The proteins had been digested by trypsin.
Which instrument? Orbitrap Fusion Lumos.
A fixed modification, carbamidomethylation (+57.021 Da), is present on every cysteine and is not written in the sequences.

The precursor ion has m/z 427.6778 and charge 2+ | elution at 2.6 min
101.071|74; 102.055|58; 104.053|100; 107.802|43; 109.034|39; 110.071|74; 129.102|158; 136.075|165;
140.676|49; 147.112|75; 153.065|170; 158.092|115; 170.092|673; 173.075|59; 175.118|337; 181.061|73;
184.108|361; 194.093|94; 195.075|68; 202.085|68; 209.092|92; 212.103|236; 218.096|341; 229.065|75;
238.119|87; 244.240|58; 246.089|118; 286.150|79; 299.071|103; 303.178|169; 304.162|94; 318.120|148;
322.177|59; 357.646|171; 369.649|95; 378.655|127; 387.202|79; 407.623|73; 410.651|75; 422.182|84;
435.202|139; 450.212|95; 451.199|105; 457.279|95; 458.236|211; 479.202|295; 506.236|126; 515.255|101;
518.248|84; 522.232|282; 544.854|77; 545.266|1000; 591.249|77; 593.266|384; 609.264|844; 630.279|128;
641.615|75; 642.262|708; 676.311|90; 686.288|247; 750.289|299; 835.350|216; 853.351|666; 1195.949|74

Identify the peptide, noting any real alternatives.
NMSAM[Oxidation]ER
Certainty: 99%

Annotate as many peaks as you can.
imm(E) (102.055), imm(M) (104.053), y1-NH3 (158.092), y1 (175.118), a2 (218.096), b2-NH3 (229.065), b2 (246.089), y2-H2O (286.150), y2 (304.162), y3 (451.199), y4-CH4SO (458.236), y4 (522.232), y5-CH4SO (545.266), y5-H2O (591.249), y5 (609.264), y6-CH4SO (676.311)

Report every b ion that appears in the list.
b2.

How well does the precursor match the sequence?
Theory gives m/z 427.6784; the error is then -1.4 ppm.